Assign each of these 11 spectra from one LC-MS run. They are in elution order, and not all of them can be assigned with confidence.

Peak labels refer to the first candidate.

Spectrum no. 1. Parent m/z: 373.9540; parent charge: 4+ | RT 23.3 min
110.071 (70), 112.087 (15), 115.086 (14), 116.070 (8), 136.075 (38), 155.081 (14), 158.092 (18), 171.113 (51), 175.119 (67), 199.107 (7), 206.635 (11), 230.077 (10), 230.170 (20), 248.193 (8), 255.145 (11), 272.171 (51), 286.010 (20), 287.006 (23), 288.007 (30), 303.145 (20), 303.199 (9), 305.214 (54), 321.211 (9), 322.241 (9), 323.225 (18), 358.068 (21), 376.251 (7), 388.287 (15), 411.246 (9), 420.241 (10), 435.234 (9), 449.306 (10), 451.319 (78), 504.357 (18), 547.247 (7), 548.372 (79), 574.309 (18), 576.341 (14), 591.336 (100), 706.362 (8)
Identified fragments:
- y1, 175.119
- y2, 272.171
- y4, 591.336
- y5, 706.362
- b2, 576.341
- y1-NH3, 158.092
- y2-NH3, 255.145
- y3-NH3, 411.246
- y4-NH3, 574.309
- immonium R-NH3, 112.087
- immonium Y, 136.075
- whole tag, 305.214
Peptide call: (tmtpro)-RDPNN(deam)YRPR
Assignment confidence: 98%
Cleavages seen: 5 of 8; Protein match: ATP-binding cassette sub-family E member 1 (Abce1, P61222); Protein positions: 568-576; Species: Mus musculus

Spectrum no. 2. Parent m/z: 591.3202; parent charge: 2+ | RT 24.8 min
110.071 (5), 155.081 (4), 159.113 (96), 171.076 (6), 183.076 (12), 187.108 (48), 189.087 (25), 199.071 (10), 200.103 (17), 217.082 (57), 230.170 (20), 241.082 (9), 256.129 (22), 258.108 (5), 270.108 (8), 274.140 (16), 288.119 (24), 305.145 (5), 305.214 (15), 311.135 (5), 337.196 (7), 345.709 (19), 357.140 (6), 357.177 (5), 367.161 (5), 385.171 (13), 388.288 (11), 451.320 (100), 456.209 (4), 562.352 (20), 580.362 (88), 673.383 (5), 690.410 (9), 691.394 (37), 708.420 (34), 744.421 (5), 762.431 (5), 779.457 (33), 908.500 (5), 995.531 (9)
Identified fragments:
- y1, 451.320
- y2, 580.362
- y3, 708.420
- y4, 779.457
- y5, 908.500
- y6, 995.531
- b2, 187.108
- b3, 274.140
- y2-H2O, 562.352
- y3-H2O, 690.410
- y3-NH3, 691.394
- y4-NH3, 762.431
- b3-H2O, 256.129
- b4-H2O, 385.171
- b5-H2O, 456.209
- a2, 159.113
- int. SE-CO, 189.087
- int. SE-H2O, 199.071
- int. AQ, 200.103
- int. SE, 217.082
- int. QE, 258.108
- int. SEA-H2O, 270.108
- int. SEA, 288.119
- whole tag, 305.214
Peptide call: SVSEAQEK(tmtpro)
Assignment confidence: 99%
Cleavages seen: 6 of 7; Protein match: TBC1 domain family member 15 (Tbc1d15, Q9CXF4); Protein positions: 375-382; Species: Mus musculus

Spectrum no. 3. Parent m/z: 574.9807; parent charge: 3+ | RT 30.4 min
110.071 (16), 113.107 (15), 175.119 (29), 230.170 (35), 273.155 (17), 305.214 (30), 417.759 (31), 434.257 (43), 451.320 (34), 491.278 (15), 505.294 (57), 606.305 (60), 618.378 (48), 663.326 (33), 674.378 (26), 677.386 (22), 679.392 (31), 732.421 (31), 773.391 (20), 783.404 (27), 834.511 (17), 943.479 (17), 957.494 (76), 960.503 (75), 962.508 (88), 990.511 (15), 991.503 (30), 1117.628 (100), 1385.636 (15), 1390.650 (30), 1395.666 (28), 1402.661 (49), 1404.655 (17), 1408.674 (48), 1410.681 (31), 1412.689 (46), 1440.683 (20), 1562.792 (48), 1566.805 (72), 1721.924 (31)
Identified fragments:
- y1, 175.119
- y5, 834.511
- y5 2+, 417.759
- y8, 1117.628
- b2, 491.278
- b3, 606.305
- b4, 663.326
- whole tag, 305.214
Peptide call: (tmtpro)-GEDGPEGP(ox)K(tmtpro)GR
Assignment confidence: 65%
Close rivals: anything else (35%)

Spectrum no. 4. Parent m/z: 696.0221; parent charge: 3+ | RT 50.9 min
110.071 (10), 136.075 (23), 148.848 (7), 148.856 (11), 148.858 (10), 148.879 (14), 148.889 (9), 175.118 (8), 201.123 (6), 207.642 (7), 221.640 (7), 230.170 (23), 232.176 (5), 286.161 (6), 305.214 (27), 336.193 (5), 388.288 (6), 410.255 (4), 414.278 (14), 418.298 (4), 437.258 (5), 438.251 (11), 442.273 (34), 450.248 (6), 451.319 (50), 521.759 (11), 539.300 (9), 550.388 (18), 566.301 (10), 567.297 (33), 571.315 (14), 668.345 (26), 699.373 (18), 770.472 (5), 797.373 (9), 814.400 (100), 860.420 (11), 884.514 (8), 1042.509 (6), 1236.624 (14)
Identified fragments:
- y1, 451.319
- y2, 550.388
- y4, 770.472
- y6, 884.514
- b1, 442.273
- b1 2+, 221.640
- b2, 571.315
- b2 2+, 286.161
- b3, 699.373
- b4, 814.400
- b6, 1042.509
- b6 2+, 521.759
- b4-NH3, 797.373
- a1, 414.278
- immonium H, 110.071
- immonium Y, 136.075
- whole tag, 305.214
Peptide call: (tmtpro)-HEQN(deam)IDC(cam)GGGYVK(tmtpro)
Assignment confidence: 99%
Cleavages seen: 9 of 12; Protein match: Calreticulin (Calr, P14211); Protein positions: 99-111; Species: Mus musculus

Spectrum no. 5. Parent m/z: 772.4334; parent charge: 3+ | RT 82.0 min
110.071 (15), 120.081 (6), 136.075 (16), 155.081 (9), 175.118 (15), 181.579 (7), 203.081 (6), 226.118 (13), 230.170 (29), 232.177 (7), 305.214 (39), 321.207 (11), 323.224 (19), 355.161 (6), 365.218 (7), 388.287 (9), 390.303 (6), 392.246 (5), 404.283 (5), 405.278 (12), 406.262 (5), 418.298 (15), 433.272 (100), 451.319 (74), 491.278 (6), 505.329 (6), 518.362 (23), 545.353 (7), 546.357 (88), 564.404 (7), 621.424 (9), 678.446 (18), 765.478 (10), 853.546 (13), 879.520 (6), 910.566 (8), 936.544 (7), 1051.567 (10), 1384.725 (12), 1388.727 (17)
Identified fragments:
- y1, 451.319
- y2, 564.404
- y3, 621.424
- y4, 678.446
- y5, 765.478
- y6, 879.520
- y7, 936.544
- y8, 1051.567
- b1, 433.272
- b2, 546.357
- b5, 853.546
- b6, 910.566
- a1, 405.278
- a2, 518.362
- int. GP, 155.081
- int. PQ, 226.118
- int. PQE, 355.161
- int. PPLG, 365.218
- whole tag, 305.214
Peptide call: (tmtpro)-QIPPLGPQEN(deam)GNSGGIK(tmtpro)
Assignment confidence: 90%
Cleavages seen: 12 of 16; Protein match: Ras-related protein Rab-31 (Rab31, Q921E2); Protein positions: 166-182; Species: Mus musculus

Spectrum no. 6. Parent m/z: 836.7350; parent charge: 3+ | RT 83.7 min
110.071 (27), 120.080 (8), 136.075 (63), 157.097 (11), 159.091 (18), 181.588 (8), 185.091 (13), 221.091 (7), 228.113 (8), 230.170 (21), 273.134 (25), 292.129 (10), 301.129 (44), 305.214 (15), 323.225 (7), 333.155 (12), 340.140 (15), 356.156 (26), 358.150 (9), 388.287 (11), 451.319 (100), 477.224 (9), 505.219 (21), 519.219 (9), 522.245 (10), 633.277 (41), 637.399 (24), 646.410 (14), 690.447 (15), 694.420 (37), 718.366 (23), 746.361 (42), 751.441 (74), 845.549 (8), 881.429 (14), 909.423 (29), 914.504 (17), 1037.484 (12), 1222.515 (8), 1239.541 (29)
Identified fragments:
- y1, 451.319
- y2, 637.399
- y3, 694.420
- y4, 751.441
- y5, 914.504
- b2, 301.129
- b3, 358.150
- b4, 505.219
- b5, 633.277
- b6, 746.361
- b7, 909.423
- b8, 1037.484
- b10, 1239.541
- b3-H2O, 340.140
- b10-NH3, 1222.515
- a2, 273.134
- a4, 477.224
- a6, 718.366
- a7, 881.429
- int. PS-CO, 157.097
- int. PS, 185.091
- int. YG, 221.091
- int. YQ, 292.129
- int. GFQ, 333.155
- int. PSGN, 356.156
- int. PSGNY, 519.219
- immonium H, 110.071
- immonium F, 120.080
- immonium Y, 136.075
- immonium W, 159.091
- whole tag, 305.214
Peptide call: HYGFQLYQSDPSGNYGGWK(tmtpro)
Assignment confidence: 99%
Cleavages seen: 13 of 18; Protein match: Proteasome subunit alpha type-4 (Psma4, Q9R1P0); Protein positions: 142-160; Species: Mus musculus

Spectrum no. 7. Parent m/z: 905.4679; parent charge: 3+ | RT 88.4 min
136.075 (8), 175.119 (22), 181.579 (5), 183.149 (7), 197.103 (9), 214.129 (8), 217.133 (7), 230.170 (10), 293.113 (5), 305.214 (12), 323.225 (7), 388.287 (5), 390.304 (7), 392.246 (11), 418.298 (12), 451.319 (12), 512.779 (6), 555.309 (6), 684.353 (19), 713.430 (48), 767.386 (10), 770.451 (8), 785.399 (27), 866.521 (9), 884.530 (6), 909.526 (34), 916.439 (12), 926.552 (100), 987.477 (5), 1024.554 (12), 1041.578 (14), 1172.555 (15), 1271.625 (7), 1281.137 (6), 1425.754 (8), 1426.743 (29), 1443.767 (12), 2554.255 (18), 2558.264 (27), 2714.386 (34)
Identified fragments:
- y1, 175.119
- y7, 713.430
- y9, 926.552
- y10, 1041.578
- y14, 1443.767
- b1, 392.246
- b2, 555.309
- b3, 684.353
- b4, 785.399
- b5, 916.439
- b6, 987.477
- b9, 1172.555
- b10, 1271.625
- y9-NH3, 909.526
- y10-NH3, 1024.554
- y10-NH3 2+, 512.779
- y14-H2O, 1425.754
- y14-NH3, 1426.743
- b4-H2O, 767.386
- p, 2714.386
- int. GR, 214.129
- int. YE, 293.113
- immonium Y, 136.075
- whole tag, 305.214
Peptide call: (tmtpro)-SYETMAGAGVPFSAN(deam)GRPLASGIR
Assignment confidence: 90%
Cleavages seen: 12 of 23; Protein match: Metastasis-associated protein MTA2 (Mta2, Q9R190); Protein positions: 561-584; Species: Mus musculus

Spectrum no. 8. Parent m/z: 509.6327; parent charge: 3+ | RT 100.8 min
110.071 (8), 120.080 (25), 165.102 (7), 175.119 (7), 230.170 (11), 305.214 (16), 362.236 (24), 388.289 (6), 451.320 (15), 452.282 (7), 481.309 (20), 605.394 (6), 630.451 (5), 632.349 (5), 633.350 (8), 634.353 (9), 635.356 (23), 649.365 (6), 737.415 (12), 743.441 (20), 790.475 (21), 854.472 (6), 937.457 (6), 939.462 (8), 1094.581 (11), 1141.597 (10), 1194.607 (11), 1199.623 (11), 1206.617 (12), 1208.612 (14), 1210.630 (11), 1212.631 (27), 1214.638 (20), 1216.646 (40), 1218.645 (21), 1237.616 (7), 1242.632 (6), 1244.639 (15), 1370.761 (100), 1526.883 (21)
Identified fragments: -
Peptide call: no confident match

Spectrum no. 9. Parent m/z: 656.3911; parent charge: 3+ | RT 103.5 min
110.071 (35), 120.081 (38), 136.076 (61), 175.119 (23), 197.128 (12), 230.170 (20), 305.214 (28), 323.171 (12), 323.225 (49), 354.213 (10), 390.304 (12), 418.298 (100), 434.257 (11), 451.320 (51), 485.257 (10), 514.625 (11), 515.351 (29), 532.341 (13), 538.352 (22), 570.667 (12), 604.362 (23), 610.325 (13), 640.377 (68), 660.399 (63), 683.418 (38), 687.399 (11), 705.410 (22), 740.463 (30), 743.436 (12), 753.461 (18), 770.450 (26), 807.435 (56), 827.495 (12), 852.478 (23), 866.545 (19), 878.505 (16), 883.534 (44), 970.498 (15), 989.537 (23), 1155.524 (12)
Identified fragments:
- y1, 175.119
- y6, 640.377
- y7, 753.461
- y8, 866.545
- b1, 418.298
- b2, 515.351
- b4, 740.463
- b5, 827.495
- y3-NH3, 354.213
- b6-NH3, 970.498
- a1, 390.304
- int. PPQ, 323.171
- whole tag, 305.214
Peptide call: (tmtpro)-LPPQSC(cam)LLLPATPVR picked at isotope +1
Assignment confidence: 99%
Cleavages seen: 8 of 14; Protein match: Small subunit processome component 20 homolog (Utp20, Q5XG71); Protein positions: 2053-2067; Species: Mus musculus

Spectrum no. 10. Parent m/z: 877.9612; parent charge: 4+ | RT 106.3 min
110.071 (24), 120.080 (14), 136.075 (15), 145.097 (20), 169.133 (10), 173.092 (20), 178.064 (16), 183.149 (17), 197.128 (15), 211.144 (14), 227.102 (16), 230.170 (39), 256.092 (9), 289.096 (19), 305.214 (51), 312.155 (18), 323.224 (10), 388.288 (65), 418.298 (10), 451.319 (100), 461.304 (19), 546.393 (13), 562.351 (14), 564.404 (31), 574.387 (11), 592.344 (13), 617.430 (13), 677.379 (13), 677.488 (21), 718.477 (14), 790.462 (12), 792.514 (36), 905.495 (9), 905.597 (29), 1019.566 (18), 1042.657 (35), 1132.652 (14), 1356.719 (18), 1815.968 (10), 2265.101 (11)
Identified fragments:
- y1, 451.319
- y2, 564.404
- y3, 677.488
- y4, 792.514
- y5, 905.597
- y6, 1042.657
- y12, 1815.968
- b2, 173.092
- b4, 718.477
- b7, 1019.566
- b8, 1132.652
- y2-H2O, 546.393
- a2, 145.097
- int. C(cam)Q, 289.096
- int. K(tmtpro)E, 562.351
- int. ALK(tmtpro), 617.430
- int. K(tmtpro)ED, 677.379
- int. LK(tmtpro)ED, 790.462
- immonium H, 110.071
- whole tag, 305.214
Peptide call: TALK(tmtpro)EDGILC(cam)C(cam)QGEC(cam)QWLHLDLIK(tmtpro)
Assignment confidence: 90%
Cleavages seen: 11 of 23; Protein match: Spermidine synthase (Srm, Q64674); Protein positions: 195-218; Species: Mus musculus

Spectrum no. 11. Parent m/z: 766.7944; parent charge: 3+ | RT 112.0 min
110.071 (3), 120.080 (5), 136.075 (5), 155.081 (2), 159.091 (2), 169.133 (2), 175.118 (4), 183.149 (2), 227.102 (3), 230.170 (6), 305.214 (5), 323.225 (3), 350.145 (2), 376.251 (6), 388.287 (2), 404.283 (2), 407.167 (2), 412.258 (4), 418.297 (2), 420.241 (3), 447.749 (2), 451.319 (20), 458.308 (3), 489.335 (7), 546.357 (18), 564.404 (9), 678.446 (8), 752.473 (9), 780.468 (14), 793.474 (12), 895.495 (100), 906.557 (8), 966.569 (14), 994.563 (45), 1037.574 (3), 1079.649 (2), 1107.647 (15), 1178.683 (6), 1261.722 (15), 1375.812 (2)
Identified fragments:
- y1, 451.319
- y2, 564.404
- y3, 678.446
- y4, 793.474
- y5, 906.557
- b1, 376.251
- b2, 489.335
- b3, 546.357
- b5, 780.468
- b6, 895.495
- b7, 994.563
- b8, 1107.647
- b9, 1178.683
- b10-H2O, 1261.722
- a5, 752.473
- a7, 966.569
- a8, 1079.649
- int. GP, 155.081
- int. PHD, 350.145
- int. GPHD, 407.167
- immonium H, 110.071
- whole tag, 305.214
Peptide call: (tmtpro)-AIGPHDVLATLLN(deam)NLK(tmtpro)
Assignment confidence: 98%
Cleavages seen: 13 of 15; Protein match: Splicing factor 3B subunit 1 (Sf3b1, Q99NB9); Protein positions: 1087-1102; Species: Mus musculus

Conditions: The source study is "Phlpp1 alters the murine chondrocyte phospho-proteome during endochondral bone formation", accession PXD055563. Material from Mus musculus was analysed. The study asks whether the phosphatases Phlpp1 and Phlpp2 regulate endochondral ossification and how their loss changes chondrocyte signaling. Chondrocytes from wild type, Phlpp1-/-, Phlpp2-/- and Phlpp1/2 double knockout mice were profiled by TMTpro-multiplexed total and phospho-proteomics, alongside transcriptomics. Experimental condition: material: chondrocytes; extract: total protein (unenriched); fraction: 05. The sample was digested using trypsin. MS instrument: Orbitrap Fusion Lumos.